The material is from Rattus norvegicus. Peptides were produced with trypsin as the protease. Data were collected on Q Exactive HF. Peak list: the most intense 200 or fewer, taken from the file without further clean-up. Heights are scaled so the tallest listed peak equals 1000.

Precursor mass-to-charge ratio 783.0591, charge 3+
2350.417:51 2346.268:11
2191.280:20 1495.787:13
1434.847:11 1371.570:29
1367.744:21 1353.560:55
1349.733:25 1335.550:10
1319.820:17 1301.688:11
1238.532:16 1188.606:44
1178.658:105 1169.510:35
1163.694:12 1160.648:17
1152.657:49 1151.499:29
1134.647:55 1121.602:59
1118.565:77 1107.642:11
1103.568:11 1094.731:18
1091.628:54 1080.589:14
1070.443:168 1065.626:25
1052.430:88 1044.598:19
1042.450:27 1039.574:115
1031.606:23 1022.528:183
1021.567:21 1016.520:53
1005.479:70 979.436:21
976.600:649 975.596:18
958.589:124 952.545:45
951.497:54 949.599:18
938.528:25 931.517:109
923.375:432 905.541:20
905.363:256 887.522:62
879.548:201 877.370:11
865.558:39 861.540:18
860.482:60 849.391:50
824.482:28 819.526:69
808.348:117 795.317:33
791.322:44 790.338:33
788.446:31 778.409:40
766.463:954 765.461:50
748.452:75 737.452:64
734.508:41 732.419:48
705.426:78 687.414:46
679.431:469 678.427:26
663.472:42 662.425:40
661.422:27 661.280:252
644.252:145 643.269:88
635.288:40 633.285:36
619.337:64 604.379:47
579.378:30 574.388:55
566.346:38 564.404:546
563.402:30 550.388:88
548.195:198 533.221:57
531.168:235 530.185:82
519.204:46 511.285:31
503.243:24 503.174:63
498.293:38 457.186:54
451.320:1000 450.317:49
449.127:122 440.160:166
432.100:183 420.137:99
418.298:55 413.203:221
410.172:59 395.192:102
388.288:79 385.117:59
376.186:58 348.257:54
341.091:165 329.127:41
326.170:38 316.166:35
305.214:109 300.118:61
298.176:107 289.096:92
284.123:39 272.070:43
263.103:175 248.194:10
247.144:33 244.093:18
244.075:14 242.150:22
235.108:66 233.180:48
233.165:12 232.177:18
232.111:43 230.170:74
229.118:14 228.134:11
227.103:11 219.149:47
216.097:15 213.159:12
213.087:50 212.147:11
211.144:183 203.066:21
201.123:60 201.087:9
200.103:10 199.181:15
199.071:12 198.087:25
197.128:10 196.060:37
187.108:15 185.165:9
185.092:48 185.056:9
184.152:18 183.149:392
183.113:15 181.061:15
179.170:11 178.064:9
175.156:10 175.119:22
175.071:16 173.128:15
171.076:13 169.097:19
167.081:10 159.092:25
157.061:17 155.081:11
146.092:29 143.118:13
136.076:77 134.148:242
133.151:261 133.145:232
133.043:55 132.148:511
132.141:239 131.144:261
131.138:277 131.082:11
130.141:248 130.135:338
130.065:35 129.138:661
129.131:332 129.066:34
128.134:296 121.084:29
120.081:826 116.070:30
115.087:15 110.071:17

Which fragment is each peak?
451.320: y1
564.404: y2
679.431: y3
766.463: y4
879.548: y5
976.600: y6
1091.628: y7
1178.658: y8
289.096: b2
449.127: b3
548.195: b4
661.280: b5
808.348: b6
923.375: b7
1070.443: b8
1169.510: b9
1371.570: b11
661.422: y3-H2O
748.452: y4-H2O
861.540: y5-H2O
958.589: y6-H2O
1160.648: y8-H2O
272.070: b2-NH3
432.100: b3-NH3
530.185: b4-H2O
531.168: b4-NH3
643.269: b5-H2O
644.252: b5-NH3
790.338: b6-H2O
791.322: b6-NH3
905.363: b7-H2O
1052.430: b8-H2O
1151.499: b9-H2O
1238.532: b10-H2O
1353.560: b11-H2O
633.285: a5
1042.450: a8
169.097: int VS-H2O
173.128: int LS-CO
175.071: int SD-CO
183.113: int LS-H2O
183.149: int PL-CO
185.056: int SD-H2O
185.092: int DP-CO
185.165: int VL-CO
187.108: int VS
201.123: int LS
203.066: int SD
211.144: int PL
213.087: int DP
213.159: int VL
219.149: int FV-CO
229.118: int DL
235.108: int FD-CO
247.144: int FV
263.103: int FD
298.176: int PLS
300.118: int SDP
326.170: int DPL
376.186: int LFD
410.172: int FDF
413.203: int SDPL
420.137: int C[Carbamidomethyl]C[Carbamidomethyl]V
533.221: int C[Carbamidomethyl]C[Carbamidomethyl]VL
120.081: imm F
133.043: imm C(cam)
305.214: tag ion
128.134: reporter ion
129.131: reporter ion
129.138: reporter ion
130.135: reporter ion
130.141: reporter ion
131.138: reporter ion
131.144: reporter ion
132.141: reporter ion
132.148: reporter ion
133.145: reporter ion
133.151: reporter ion
134.148: reporter ion
121.084: imm F isotope
184.152: int PL-CO isotope
212.147: int PL isotope

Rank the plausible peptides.
QC[Carbamidomethyl]C[Carbamidomethyl]VLFDFVSDPLSDLK[TMTpro]
Probability: 99%

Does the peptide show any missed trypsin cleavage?
No missed cleavages.

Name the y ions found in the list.
y1, y2, y3, y4, y5, y6, y7 and y8.

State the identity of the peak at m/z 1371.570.
It is b11 at m/z 1371.570: the first 11 residues (QCCVLFDFVSD), charge 1+.